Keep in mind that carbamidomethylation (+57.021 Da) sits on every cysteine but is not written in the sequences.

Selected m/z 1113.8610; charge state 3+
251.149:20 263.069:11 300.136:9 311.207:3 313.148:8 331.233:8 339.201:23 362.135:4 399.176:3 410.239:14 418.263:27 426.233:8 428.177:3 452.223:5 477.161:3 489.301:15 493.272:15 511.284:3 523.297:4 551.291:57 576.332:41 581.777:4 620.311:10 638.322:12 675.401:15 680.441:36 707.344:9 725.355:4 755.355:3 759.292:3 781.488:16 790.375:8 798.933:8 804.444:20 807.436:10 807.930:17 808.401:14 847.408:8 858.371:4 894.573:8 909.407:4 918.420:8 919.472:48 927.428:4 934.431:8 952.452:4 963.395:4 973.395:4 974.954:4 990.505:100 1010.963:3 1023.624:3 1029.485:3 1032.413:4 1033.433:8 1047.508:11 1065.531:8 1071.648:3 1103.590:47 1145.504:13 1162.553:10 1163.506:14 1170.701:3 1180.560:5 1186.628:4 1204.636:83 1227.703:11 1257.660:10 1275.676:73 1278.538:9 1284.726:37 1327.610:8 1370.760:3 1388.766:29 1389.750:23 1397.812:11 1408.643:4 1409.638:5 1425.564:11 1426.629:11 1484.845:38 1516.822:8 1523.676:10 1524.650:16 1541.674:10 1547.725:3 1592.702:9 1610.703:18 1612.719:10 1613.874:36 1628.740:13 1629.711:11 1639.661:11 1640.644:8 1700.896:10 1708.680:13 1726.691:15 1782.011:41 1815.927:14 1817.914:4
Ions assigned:
251.149  b2
263.069  DM[+15.9949] internal
313.148  SPQ internal
331.233  y3
339.201  PQL internal
362.135  DM[+15.9949]V internal
410.239  PQLA internal
418.263  y4
426.233  SPQL internal
428.177  DSPQ internal
452.223  b4
477.161  DM[+15.9949]VD internal
489.301  y5
511.284  PQLAT internal
523.297  a5
551.291  b5
576.332  y6
620.311  b6-H2O
638.322  b6
675.401  y7
707.344  b7-H2O
725.355  b7
798.933  y16-NH3++
804.444  y8
807.436  y16++
919.472  y9
952.452  b10-H3PO4
963.395  b9
990.505  y10
1032.413  b10-H2O
1065.531  b11-H3PO4
1103.590  y11
1145.504  b11-H2O
1163.506  b11
1180.560  b12-H3PO4
1186.628  y12-H2O
1204.636  y12
1257.660  y13-H2O
1275.676  y13
1278.538  b12
1370.760  y14-H2O
1388.766  y14
1425.564  b13
1516.822  y15
1541.674  b15-H3PO4
1613.874  y16
1639.661  b15
1700.896  y17
1708.680  b16-H2O
1726.691  b16
1815.927  y18
Call: HLSNVSST[+79.9663]GSIDM[+15.9949]VDSPQLATLADEVSASLAK (likely); else HLSNVSS[+79.9663]TGSIDM[+15.9949]VDSPQLATLADEVSASLAK (unlikely)
The fragments leave the site open.
Further peaks fit a co-eluting peptide: MSVQPTVSLGGFEITPPVVLR/2 at m/z 1114.11, with y6 680.441, y7 781.488, y8 894.573, y11 1227.703, y12 1284.726, y13 1397.812, y14 1484.845, y17 1782.011

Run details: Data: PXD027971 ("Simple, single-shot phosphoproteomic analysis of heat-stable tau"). The study covers Macaca mulatta and Rattus norvegicus. Experimental condition: material: dorsolateral prefrontal cortex; time: 15.5 years of age; age group: young; extract: heat-stable fraction, total lysate (unenriched). Peptides were generated by digestion with trypsin. Instrument for these spectra: Q Exactive.